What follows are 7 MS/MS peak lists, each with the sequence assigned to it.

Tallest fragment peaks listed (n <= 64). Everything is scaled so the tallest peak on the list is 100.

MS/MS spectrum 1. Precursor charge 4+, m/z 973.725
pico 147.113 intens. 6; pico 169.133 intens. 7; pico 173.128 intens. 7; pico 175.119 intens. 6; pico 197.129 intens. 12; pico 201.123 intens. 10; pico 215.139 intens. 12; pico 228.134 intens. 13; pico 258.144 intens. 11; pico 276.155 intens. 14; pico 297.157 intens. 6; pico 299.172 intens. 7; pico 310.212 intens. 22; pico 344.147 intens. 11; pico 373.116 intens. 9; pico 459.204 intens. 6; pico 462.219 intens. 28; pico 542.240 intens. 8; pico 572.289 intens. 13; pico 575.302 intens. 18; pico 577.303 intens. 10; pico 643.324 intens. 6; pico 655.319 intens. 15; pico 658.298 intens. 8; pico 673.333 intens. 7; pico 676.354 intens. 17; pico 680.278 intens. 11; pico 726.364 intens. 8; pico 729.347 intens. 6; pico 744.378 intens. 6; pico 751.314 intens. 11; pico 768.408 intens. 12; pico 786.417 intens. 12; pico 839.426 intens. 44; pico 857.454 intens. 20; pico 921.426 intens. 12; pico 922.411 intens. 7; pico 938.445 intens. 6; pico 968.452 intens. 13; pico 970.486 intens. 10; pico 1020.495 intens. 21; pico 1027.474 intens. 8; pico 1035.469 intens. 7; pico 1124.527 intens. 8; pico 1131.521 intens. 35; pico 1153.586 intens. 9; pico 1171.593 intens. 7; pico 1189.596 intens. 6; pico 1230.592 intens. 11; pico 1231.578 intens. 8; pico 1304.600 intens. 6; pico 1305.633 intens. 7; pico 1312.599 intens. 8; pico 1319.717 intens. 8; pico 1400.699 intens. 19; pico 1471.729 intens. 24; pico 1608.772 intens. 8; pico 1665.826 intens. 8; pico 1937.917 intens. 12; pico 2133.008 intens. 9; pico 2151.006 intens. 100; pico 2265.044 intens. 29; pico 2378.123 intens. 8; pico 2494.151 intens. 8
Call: LTLAC(cam)GGIALNSLDDLNPDC(cam)LGHAGLVYEYTLGEEK, 0.99
Modified residues: carbamidomethylation on C5 and carbamidomethylation on C20
Backbone bonds with an ion: 23 of 35
Protein match: T-complex protein 1 subunit zeta (Cct6a, G3I2M1)
Precursor neutral mass: 3890.871 Da
Fragment matches: y1 147.113; SL-CO internal 173.128; b2-H2O 197.129; SL internal 201.123; b2 215.139; LN internal 228.134; y2-H2O 258.144; y2 276.155; ALN internal 299.172; b3-H2O 310.212; LDD internal 344.147; PDC(cam) internal 373.116; y4 462.219; y5 575.302; b7-H2O 655.319; b7 673.333; y6 676.354; PDC(cam)LGH internal 680.278; b8-H2O 768.408; b8 786.417; y7 839.426; b9 857.454; y8 968.452; y18++ 1027.474; y20-NH3++ 1124.527; y9 1131.521; b12-H2O 1153.586; b12 1171.593; y10 1230.592; y23++ 1304.600; y12 1400.699; y13 1471.729; y14 1608.772; y15 1665.826; y19-H2O 2133.008; y19 2151.006; y20 2265.044; y21 2378.123

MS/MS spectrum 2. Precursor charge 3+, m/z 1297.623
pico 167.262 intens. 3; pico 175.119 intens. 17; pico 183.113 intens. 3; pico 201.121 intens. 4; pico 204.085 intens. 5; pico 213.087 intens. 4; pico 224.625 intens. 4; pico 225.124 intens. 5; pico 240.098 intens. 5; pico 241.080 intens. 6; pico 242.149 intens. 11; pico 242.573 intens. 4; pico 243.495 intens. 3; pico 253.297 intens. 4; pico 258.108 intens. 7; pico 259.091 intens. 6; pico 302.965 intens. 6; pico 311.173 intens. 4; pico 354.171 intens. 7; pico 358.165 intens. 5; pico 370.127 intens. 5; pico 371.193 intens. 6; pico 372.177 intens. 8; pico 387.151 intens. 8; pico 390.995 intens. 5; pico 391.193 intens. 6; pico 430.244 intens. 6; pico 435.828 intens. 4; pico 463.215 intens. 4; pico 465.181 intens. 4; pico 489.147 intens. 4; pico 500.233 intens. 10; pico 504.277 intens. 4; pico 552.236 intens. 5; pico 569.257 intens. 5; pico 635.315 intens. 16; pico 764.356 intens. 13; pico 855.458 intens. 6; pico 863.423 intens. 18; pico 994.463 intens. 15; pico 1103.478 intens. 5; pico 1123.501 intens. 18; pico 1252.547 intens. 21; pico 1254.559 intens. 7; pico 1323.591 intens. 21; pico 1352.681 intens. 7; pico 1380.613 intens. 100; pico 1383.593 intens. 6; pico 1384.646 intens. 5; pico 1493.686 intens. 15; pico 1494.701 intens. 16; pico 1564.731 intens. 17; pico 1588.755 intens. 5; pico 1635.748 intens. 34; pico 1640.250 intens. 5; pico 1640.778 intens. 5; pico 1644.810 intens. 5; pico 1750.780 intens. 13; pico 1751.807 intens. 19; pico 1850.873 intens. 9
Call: LQEELSQAEGTIDELKEQVDAALGAEEMVEMLTDR, 0.99
Modified residues: none
Backbone bonds with an ion: 18 of 34
Precursor neutral mass: 3889.847 Da
Fragment matches: y1 175.119; LS-H2O internal 183.113; LS internal 201.121; b2-NH3 225.124; QE-H2O internal 240.098; EE-H2O internal 241.080; b2 242.149; QE internal 258.108; EE internal 259.091; b3-NH3 354.171; b3 371.193; EEL internal 372.177; QEE internal 387.151; y3 391.193; b4 500.233; y4 504.277; y5 635.315; y6 764.356; y7 863.423; y8 994.463; y9 1123.501; y10 1252.547; y11 1323.591; y12 1380.613; b26++ 1384.646; y13 1493.686; y13 isotope 1494.701; y14 1564.731; y15 1635.748; y16 1750.780; y32-H2O++ 1751.807

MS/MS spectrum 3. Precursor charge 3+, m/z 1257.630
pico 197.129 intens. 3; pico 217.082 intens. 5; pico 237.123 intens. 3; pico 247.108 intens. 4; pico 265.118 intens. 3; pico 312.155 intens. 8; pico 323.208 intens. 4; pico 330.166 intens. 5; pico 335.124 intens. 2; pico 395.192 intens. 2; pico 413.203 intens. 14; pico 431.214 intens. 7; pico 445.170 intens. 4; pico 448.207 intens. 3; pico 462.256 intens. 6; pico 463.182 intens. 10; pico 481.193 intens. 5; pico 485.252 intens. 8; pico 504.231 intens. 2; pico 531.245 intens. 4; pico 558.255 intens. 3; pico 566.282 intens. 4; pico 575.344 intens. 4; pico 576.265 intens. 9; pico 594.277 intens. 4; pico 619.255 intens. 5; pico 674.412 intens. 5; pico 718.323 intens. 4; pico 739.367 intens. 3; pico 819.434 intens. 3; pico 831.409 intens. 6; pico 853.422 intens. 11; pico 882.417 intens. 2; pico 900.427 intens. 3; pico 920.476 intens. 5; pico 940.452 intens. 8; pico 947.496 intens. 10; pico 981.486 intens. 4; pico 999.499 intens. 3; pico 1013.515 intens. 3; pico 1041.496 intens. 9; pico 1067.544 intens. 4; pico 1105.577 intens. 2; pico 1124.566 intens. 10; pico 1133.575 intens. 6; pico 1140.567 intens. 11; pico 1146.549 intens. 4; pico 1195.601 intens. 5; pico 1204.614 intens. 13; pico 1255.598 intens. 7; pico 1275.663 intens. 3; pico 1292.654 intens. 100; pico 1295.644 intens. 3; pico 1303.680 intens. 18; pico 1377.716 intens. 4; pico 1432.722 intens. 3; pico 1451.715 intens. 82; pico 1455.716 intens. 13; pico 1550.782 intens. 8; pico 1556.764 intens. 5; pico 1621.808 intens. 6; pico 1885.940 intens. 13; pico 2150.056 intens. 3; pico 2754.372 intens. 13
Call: EASSTVSLLEPPKPAAQEQWAVPVDVTSPVGDFYR, 0.90
Modified residues: none
Backbone bonds with an ion: 10 of 34
Precursor neutral mass: 3769.868 Da
Fragment matches: PVD internal 312.155; PPK internal 323.208; y3 485.252; y7 853.422; y8 940.452; b10-H2O 999.499; y9 1041.496; y10 1140.567; y11 1255.598; y25++ 1377.716; y13 1451.715; y14 1550.782; y15 1621.808; precursor++ 1885.940; b20 2150.056; y25 2754.372

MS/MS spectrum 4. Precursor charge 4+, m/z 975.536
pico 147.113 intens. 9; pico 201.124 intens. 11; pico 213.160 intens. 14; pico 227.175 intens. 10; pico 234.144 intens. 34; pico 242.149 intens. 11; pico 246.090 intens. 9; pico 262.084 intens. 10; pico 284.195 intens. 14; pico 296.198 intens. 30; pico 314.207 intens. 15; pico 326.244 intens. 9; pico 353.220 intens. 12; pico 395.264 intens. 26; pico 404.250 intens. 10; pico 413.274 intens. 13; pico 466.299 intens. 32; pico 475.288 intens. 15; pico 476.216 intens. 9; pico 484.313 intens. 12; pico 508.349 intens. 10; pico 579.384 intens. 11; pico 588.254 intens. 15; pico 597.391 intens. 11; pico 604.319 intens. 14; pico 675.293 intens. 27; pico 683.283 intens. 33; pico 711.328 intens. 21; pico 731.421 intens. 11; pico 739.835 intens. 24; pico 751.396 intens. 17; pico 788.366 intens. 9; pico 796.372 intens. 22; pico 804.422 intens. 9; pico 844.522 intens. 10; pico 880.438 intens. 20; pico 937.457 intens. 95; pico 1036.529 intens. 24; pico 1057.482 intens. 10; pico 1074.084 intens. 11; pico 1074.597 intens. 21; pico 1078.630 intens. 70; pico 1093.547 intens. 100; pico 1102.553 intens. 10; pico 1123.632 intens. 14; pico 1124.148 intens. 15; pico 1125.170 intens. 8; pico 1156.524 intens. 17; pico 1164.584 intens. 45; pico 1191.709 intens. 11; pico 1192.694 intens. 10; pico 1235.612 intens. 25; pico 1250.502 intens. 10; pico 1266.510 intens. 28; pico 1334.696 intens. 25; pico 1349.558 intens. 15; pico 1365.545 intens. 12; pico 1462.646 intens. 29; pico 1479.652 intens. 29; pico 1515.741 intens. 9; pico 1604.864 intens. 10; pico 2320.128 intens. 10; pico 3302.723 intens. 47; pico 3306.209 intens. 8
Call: LSILVAPPSGSIGDC(cam)SVVSTIQLADQVLPHLLEVDKK, 0.90
Modified residues: carbamidomethylation on C15
Backbone bonds with an ion: 10 of 36
Protein match: NHL repeat-containing protein 3 (Nhlrc3, G3HVP7)
Precursor neutral mass: 3898.115 Da
Fragment matches: y1 147.113; b2 201.124; LVA internal 284.195; b3-H2O 296.198; b3 314.207; ILV internal 326.244; SILV internal 413.274; b5-H2O 508.349; b6-H2O 579.384; b6 597.391; y6 731.421; y7 844.522; y9 1078.630; y20++ 1123.632; y10 1191.709; b13 1192.694; y31 3302.723

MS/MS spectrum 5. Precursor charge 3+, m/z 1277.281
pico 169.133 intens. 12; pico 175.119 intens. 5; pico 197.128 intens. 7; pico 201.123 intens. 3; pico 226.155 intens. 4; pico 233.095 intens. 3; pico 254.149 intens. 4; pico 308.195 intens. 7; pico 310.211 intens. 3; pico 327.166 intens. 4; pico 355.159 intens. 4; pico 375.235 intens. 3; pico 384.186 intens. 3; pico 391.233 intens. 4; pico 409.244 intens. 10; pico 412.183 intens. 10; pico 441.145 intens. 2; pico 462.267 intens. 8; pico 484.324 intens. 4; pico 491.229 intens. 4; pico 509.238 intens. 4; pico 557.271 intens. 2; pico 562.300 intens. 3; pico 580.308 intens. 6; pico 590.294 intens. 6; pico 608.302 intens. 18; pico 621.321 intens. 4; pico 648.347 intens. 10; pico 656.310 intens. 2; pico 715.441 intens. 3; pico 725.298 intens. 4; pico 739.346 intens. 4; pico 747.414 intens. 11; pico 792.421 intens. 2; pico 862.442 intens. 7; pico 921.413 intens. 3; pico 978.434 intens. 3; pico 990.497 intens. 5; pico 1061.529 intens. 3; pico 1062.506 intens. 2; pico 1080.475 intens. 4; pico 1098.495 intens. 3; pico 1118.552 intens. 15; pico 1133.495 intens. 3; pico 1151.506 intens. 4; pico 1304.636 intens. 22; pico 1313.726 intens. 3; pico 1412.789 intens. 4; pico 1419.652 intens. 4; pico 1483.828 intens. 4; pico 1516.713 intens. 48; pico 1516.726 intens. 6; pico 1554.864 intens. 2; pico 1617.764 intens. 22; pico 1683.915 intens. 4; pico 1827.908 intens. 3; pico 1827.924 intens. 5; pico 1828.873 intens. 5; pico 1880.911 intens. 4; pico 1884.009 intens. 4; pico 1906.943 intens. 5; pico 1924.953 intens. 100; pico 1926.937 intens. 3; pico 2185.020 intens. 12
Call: SNGLGPVMSGNTAYPVISC(cam)PPITPDWGAQDVWSSLR, 0.85; else something else, 0.15
Modified residues: carbamidomethylation on C19
Backbone bonds with an ion: 15 of 35
Precursor neutral mass: 3828.821 Da
Fragment matches: PV-CO internal 169.133; y1 175.119; PV internal 197.128; IS internal 201.123; GPV internal 254.149; PPI internal 308.195; PVI internal 310.211; b4-NH3 355.159; y3 375.235; PPIT internal 409.244; b5-NH3 412.183; y4 462.267; b6-NH3 509.238; PVISC(cam) internal 557.271; b7-NH3 608.302; PPITPD internal 621.321; y5 648.347; b8-NH3 739.346; y6 747.414; y7 862.442; y8 990.497; y9 1061.529; b12-NH3 1098.495; y10 1118.552; y11 1304.636; y12 1419.652; y13 1516.713; y14 1617.764; y16 1827.908; y17-H2O 1906.943; y17 1924.953

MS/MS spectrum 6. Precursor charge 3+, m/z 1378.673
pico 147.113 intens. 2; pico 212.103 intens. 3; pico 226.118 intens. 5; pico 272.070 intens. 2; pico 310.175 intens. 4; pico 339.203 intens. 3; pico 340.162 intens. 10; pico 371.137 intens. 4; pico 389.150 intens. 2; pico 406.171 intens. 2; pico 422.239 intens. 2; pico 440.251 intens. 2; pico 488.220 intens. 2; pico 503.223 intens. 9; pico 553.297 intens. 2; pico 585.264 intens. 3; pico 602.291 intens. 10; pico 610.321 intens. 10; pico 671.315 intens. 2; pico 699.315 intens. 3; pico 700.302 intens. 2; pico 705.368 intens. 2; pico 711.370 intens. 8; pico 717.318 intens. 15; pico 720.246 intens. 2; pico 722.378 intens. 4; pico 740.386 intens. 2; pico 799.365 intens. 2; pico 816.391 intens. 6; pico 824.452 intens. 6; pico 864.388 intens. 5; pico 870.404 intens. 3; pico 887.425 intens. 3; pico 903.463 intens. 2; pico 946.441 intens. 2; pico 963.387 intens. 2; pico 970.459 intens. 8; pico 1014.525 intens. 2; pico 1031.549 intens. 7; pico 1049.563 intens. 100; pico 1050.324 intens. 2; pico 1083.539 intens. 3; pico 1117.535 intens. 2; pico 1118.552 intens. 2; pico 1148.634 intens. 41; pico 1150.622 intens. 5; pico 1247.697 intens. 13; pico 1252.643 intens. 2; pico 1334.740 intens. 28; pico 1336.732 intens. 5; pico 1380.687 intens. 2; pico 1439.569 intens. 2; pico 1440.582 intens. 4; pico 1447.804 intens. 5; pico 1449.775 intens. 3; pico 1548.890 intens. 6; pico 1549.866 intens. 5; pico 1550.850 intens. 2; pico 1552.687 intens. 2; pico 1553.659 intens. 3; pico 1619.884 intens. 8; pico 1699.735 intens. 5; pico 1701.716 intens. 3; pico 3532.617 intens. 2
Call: EC(cam)VAQGC(cam)C(cam)VDLFLFPNQYVDVATLSVVPQLTGGSVYK, 0.90
Modified residues: carbamidomethylation on C2, carbamidomethylation on C7 and carbamidomethylation on C8
Backbone bonds with an ion: 17 of 36
Precursor neutral mass: 4132.997 Da
Fragment matches: y1 147.113; PN internal 212.103; PQ internal 226.118; b2-H2O 272.070; y2 310.175; PQL internal 339.203; PNQ internal 340.162; b3-H2O 371.137; b3 389.150; NQY internal 406.171; PQLT internal 440.251; C(cam)VDL internal 488.220; PNQY internal 503.223; y5 553.297; PNQYV internal 602.291; y6 610.321; y7 711.370; PNQYVD internal 717.318; y8 824.452; y10-H2O 1031.549; y10 1049.563; y11 1148.634; y12 1247.697; y13 1334.740; b12 1439.569; b12 isotope 1440.582; y14 1447.804; y15 1548.890; b13 1552.687; y16 1619.884; b14 1699.735

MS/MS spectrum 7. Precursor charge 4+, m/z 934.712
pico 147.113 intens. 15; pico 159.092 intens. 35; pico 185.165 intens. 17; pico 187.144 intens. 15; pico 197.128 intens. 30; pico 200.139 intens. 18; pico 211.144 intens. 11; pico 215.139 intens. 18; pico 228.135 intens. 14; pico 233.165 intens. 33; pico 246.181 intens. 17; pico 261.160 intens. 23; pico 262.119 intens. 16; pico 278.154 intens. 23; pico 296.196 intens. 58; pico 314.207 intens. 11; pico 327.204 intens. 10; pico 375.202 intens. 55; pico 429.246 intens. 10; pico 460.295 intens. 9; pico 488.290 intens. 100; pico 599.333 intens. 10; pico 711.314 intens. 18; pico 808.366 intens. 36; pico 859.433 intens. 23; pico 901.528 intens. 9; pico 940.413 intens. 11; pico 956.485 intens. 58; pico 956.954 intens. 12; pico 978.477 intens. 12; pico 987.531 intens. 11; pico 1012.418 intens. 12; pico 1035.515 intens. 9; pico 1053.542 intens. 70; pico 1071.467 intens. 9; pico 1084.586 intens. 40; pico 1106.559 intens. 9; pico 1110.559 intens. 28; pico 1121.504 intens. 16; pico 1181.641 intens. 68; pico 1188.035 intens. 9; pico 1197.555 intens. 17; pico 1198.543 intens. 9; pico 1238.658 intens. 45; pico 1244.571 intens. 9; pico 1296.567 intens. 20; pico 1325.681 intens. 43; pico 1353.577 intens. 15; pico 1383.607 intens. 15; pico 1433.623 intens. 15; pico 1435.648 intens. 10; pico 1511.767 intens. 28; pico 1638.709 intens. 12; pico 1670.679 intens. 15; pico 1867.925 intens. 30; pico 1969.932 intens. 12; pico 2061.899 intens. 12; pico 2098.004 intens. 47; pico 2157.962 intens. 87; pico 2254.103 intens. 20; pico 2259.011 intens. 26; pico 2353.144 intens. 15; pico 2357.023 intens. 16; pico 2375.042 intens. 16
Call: LFNLVGEPSIHC(cam)TSNDGQVGVWSGPPPQC(cam)IDVKK, 0.90
Modified residues: carbamidomethylation on C12 and carbamidomethylation on C29
Backbone bonds with an ion: 11 of 33
Protein match: Complement component receptor 1-like protein (Cr1l, A0A9J7G080)
Precursor neutral mass: 3734.819 Da
Fragment matches: y1 147.113; imm. W 159.092; a2 233.165; b2 261.160; NLV internal 327.204; b3 375.202; a4 460.295; b4 488.290; PPQC(cam)ID internal 711.314; y8 987.531; y9 1084.586; y10 1181.641; b22-NH3++ 1197.555; y11 1238.658; y12 1325.681; y13 1511.767; b18 1969.932

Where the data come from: Organism of origin: Cricetulus griseus. The study asks why mutant Chinese hamster ovary cells (CHO-MG) take up less polyamine and resist the polyamine synthesis inhibitor MGBG. Label-free membrane proteomics compared four biological replicates each of wild-type CHO and CHO-MG cells, alongside genome sequencing and knockdown or complementation of ATP13A3. Digested with trypsin. Instrument = Q Exactive HF. These are deconvoluted peaks, so an ion of higher charge, the precursor included, can appear at its 1+ m/z.